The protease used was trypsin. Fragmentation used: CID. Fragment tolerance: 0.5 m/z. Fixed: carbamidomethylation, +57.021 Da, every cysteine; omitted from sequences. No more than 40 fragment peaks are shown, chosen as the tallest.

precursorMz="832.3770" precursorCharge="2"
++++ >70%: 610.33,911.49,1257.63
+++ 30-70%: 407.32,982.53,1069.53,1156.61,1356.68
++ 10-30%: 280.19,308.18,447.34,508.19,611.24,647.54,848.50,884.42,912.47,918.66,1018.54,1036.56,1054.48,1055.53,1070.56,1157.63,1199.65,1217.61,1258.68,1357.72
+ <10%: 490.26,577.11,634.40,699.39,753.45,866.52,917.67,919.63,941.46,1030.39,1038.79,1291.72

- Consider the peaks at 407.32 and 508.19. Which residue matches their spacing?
  That is a gap of 100.87, so it matches threonine (T) (residue mass 101.05).

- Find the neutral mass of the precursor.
  1662.739 Da = 2 × (m/z − 1.00728).

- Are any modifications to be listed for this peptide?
  No.

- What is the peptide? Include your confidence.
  {"CFVTSSAMGIYGDQK": "high"}

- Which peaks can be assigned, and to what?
  y5 610.33, y12 1257.63, y8 911.49, y11 1156.61, y10 1069.53, y9 982.53, b3 407.32, y13 1356.68, y12 isotope 1258.68, b10 1054.48, y8 isotope 912.47, b10-H2O 1036.56, y4 447.34, a2 280.19, y11 isotope 1157.63, y10 isotope 1070.56, b8 884.42, b11 1217.61, b2 308.18, b10 isotope 1055.53, y13 isotope 1357.72, y5 isotope 611.24, b4 508.19, b11-H2O 1199.65, b7 753.45, b9 941.46, b4-H2O 490.26

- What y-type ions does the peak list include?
  y4, y5, y8, y9, y10, y11, y12 and y13.

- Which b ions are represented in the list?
  b2, b3, b4, b7, b8, b9, b10 and b11.